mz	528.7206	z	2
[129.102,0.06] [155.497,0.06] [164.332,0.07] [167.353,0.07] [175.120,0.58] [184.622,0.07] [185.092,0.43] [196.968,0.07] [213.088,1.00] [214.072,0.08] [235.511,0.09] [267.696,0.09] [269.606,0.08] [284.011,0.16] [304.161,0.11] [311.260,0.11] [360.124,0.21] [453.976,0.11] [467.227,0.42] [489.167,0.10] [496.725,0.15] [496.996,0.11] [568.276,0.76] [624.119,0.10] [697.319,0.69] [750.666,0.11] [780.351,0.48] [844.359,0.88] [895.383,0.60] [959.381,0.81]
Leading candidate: PDM[Oxidation]ETYER
Estimated confidence: confident
Mass error: +3.5 ppm
Protein: Pre-mRNA-splicing factor SYF2 (SYF2, O95926)
Residues: 144-151
Measured neutral mass: 1055.427 Da
Annotated peaks: y1 +R at 175.120; y2 +E at 304.161; y3 +Y at 467.227; y4 +T at 568.276; y5 +E at 697.319; y6 +M[Oxidation] at 844.359; y7 +D at 959.381; b2 +PD at 213.088; b3 +M[Oxidation] at 360.124; b4 +E at 489.167; y6-CH4SO at 780.351; y7-CH4SO at 895.383; a2 at 185.092; precursor-CH4SO^2 at 496.725

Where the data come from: The sample under study is from Homo sapiens. Protease for the digest: trypsin. The fragments were produced by HCD.